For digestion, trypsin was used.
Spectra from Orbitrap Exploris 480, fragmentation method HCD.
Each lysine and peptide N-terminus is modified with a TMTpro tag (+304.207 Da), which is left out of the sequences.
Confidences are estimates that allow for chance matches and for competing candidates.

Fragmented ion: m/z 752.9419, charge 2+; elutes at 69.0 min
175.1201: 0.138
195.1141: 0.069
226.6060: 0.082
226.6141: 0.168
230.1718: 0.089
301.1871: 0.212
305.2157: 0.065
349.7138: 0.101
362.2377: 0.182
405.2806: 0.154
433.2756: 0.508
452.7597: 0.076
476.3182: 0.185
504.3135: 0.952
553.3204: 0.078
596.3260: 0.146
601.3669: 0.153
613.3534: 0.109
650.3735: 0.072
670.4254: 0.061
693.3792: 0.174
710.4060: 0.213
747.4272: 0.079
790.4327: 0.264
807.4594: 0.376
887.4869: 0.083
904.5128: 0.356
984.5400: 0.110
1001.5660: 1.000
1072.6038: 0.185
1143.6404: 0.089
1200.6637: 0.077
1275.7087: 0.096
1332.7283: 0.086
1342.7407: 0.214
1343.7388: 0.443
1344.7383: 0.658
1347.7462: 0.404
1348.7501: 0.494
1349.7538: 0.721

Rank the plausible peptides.
#1 GAAPPPPPPMIR 0.99

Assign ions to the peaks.
1001.5660 y9, 504.3135 b3, 433.2756 b2, 807.4594 y7, 904.5128 y8, 790.4327 y7-17, 710.4060 y6, 476.3182 a3, 1072.6038 y10, 362.2377 b1, 693.3792 y6-17, 405.2806 a2, 601.3669 b4, 596.3260 y5-17, 175.1201 y1, 984.5400 y9-17, 613.3534 y5, 1143.6404 y11, 887.4869 y8-17, 452.7597 y8^2, 195.1141 PP internal, 305.2157 whole tag